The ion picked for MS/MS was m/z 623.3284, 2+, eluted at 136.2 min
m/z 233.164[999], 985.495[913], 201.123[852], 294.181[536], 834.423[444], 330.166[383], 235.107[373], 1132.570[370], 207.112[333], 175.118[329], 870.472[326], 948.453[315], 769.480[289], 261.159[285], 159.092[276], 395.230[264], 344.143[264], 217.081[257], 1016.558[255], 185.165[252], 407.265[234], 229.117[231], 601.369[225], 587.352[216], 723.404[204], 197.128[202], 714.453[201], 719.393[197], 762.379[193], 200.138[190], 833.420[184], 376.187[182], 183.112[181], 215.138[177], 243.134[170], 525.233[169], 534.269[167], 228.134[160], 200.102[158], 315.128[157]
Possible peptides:
  LFDFNTLTFK | 99%
Intensity explained: 35%
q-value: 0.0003
Protein's organism: Aquifex aeolicus
Fragment ions: [(233.164, "a2"), (261.159, "b2"), (294.181, "y2"), (376.187, "b3"), (395.230, "y3"), (723.404, "y6"), (833.420, "b7-H2O"), (870.472, "y7"), (985.495, "y8"), (1132.570, "y9")]

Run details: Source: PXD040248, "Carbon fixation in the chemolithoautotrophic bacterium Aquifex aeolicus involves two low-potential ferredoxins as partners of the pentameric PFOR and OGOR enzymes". The specimen is from Aquifex aeolicus. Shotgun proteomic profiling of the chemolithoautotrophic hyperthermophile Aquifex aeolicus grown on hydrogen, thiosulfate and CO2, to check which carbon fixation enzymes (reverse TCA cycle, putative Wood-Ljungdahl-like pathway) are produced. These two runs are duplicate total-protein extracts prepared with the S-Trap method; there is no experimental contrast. Sample conditions: strain: VF5; material: cells; medium: SME mineral medium with thiosulfate under H2/CO2; time: late exponential phase; extract: total protein extract (5% SDS), S-Trap digestion. For digestion, trypsin was used. Peptides were fragmented with HCD and the spectra were recorded on Q Exactive.